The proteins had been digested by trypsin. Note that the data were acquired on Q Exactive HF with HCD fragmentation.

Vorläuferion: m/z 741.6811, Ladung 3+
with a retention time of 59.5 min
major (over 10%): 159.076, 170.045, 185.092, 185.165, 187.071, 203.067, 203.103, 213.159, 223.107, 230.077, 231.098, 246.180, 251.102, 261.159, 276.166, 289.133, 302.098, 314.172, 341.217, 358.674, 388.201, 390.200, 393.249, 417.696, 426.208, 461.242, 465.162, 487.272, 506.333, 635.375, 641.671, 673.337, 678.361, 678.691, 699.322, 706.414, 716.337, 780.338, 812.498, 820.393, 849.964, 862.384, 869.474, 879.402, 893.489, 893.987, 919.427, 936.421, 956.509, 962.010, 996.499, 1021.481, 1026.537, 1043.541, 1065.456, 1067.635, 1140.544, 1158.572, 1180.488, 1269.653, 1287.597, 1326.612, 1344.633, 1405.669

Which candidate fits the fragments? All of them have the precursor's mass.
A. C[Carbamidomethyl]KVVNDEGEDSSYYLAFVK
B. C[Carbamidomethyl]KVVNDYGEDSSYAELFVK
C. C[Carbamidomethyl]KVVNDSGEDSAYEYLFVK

Best fit: B

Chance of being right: 0.99
Assigned peaks: 246.180 -> y2 | 393.249 -> y3 | 506.333 -> y4 | 635.375 -> y5 | 706.414 -> y6 | 869.474 -> y7 | 956.509 -> y8 | 1043.541 -> y9 | 1158.572 -> y10 | 1287.597 -> y11 | 1344.633 -> y12 | 289.133 -> b2 | 388.201 -> b3 | 487.272 -> b4 | 716.337 -> b6 | 358.674 -> b6²⁺ | 879.402 -> b7 | 936.421 -> b8 | 1065.456 -> b9 | 1180.488 -> b10 | 1140.544 -> y10-H2O | 1326.612 -> y12-H2O | 862.384 -> b7-NH3 | 159.076 -> GE-CO internal | 187.071 -> GE internal | 203.067 -> DS internal | 223.107 -> SY-CO internal | 230.077 -> ND internal | 251.102 -> SY internal | 261.159 -> LF internal | 302.098 -> GED internal | 314.172 -> AEL internal | 390.200 -> ELF internal | 461.242 -> AELF internal | 465.162 -> DYGE internal